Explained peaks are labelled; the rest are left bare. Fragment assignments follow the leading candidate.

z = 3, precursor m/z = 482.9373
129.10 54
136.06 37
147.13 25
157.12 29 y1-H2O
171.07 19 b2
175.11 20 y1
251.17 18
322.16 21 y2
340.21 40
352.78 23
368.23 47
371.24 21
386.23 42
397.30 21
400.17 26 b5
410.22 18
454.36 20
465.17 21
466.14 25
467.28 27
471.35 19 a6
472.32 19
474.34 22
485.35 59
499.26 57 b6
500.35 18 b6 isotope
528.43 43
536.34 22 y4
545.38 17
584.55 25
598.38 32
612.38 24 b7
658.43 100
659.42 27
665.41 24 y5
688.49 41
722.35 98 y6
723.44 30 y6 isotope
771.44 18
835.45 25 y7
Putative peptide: IGASAVLIGETLM[Oxidation]R
Estimated probability: 99%
PTMs: oxidation on M13; Molecular formula: C62H111N17O20S; Monoisotopic mass: 1445.7912 Da; Error: -0.8 ppm; Cleavages seen: 9 of 13; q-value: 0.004; Protein: Indole-3-glycerol phosphate synthase (trpC, B8I0V0); Location: 232-245; Organism: Ruminiclostridium cellulolyticum

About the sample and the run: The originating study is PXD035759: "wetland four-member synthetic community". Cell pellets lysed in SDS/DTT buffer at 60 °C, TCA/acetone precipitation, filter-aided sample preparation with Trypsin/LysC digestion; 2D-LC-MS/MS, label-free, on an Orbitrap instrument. The enzyme used for digestion was trypsin. The instrument was LTQ Orbitrap Elite, and the fragmentation method was HCD. Fragment masses are of low resolution, good to about 0.5 m/z.